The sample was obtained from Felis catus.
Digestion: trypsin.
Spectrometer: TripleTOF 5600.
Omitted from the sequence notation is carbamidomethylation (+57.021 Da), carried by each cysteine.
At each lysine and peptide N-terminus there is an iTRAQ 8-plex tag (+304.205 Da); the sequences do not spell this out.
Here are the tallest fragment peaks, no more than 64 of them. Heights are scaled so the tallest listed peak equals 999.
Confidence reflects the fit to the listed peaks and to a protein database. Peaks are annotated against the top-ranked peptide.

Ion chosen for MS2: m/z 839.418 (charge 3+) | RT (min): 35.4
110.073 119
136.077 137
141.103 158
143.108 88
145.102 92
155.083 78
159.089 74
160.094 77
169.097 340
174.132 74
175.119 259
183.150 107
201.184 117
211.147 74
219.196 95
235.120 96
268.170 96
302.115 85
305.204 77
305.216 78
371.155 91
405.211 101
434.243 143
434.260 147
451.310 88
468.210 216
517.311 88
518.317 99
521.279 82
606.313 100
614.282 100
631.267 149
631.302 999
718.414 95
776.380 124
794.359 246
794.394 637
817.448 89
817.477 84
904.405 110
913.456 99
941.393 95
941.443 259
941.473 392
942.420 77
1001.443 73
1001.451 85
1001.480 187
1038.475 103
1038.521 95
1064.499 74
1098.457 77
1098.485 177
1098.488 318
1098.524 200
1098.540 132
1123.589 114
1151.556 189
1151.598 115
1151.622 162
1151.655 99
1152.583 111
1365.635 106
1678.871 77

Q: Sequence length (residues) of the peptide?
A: A total of 21 residues.

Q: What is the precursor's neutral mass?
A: M = (m/z − 1.00728) × 3 = 2515.232 Da.

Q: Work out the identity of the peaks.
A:
- 631.30: y5
- 794.39: b5
- 1098.49: y10
- 941.44: b6
- 175.12: y1
- 468.21: int PPGTD
- 434.26: b1
- 776.38: b5-H2O
- 1151.60: b8
- 1123.59: a8
- 904.41: y8
- 405.21: y3
- 614.28: y5-NH3
- 913.46: a6
- 1038.52: b7
- 371.16: int PGTD
- 1001.45: y9
- 521.28: b2

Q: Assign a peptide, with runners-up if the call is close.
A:
1. ESGTDFPIPAVPPGTDPETER [0.99]

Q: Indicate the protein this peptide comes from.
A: Septin 4 (A0ABI7ZRM9), residues 990 to 1010 (not unique: other genes encoding it, 4).

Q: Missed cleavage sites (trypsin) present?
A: Count: 0.

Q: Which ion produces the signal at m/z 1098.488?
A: The peak at m/z 1098.488 is assigned to y10, which represents the last 10 residues (PPGTDPETER), charge 1+.